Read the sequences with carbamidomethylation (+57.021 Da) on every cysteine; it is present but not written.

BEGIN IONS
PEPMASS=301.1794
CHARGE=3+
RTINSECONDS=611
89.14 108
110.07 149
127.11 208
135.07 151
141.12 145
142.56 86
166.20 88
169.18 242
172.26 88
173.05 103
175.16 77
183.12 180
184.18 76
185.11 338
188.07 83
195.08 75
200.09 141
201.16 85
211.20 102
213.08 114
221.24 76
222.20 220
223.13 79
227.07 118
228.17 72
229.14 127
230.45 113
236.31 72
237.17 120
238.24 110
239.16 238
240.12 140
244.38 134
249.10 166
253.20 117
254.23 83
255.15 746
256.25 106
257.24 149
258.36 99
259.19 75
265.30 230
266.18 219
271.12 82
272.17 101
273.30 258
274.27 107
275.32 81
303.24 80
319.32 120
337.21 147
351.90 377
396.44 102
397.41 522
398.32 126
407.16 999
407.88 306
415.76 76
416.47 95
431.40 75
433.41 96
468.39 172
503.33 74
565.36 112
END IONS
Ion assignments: imm. H at 110.07; y1 at 185.11; b2 at 200.09; b5 2+ at 253.20; b3 at 337.21; y6 2+ at 351.90; y3 at 397.41; y3 iso1 at 398.32; y7 2+ at 415.76; y4 at 468.39; y5 at 565.36
Hits:
1. AQHPAIVR(+10), near certain
Elemental formula: C33[13C]6H66N10[15N]4O10 | Calculated mass: 900.5169 Da | Precursor error: -0.6 ppm | Share of listed intensity explained: 22% | Cleavages seen: 6 of 7 | Source protein: Elongation factor 1-gamma 1 (CAM1, P29547) | Residues: 183-190 | Species: Saccharomyces cerevisiae | Precursor neutral mass: 900.516 Da | Order not shown by the fragments: I6-V7

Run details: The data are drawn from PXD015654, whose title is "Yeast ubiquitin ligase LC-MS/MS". The sample was sourced from Saccharomyces cerevisiae. Experimental condition: material: cells; medium: synthetic complete medium (SILAC light/heavy); time: early logarithmic phase. The digesting enzyme was trypsin. Measured on LTQ Orbitrap Velos (CID). Fragment m/z values are accurate only to about 0.5.